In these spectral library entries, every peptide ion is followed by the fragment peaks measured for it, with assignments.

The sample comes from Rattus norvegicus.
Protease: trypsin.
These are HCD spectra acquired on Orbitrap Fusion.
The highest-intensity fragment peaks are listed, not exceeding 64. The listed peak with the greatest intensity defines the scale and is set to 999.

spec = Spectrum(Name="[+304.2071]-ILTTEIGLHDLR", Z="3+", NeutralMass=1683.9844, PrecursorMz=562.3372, mz=[120.081,123.556,150.177,159.092,174.559,175.119,177.352,181.380,204.145,217.129,219.387,223.636,228.109,228.164,253.094,270.648,280.858,288.203,303.345,305.215,318.270,340.908,349.232,350.161,362.236,366.178,366.529,368.533,390.305,401.065,403.184,403.231,418.299,422.035,433.274,444.837,463.284,491.416,509.346,521.290,531.384,534.358,540.290,568.576,614.421,620.358,623.093,632.432,669.049,710.396,715.469,727.542,823.480,834.528,862.521,1192.440,1289.857,1489.260,1524.096,1541.927,1612.690], i=[49,54,42,255,47,223,54,56,48,47,48,42,49,50,70,99,49,999,136,109,46,43,73,47,55,77,49,46,184,45,56,66,729,50,90,54,224,48,45,75,393,76,75,45,100,189,46,184,49,301,99,47,206,49,68,50,48,54,45,55,57], ann=["","","","","","y(1)","","","","","","","","","internal-HD","y(4)²⁺","","y(2)","","cleaved tag","","","","","","internal-LHD","","","a(1)","","","y(3)","b(1)","","","","","","","","b(2)","","y(4)","","b(3)-H2O","","","b(3)","","y(6)","b(4)-H2O","","y(7)","a(5)","b(5)","","","","","",""])
Certainty: almost certain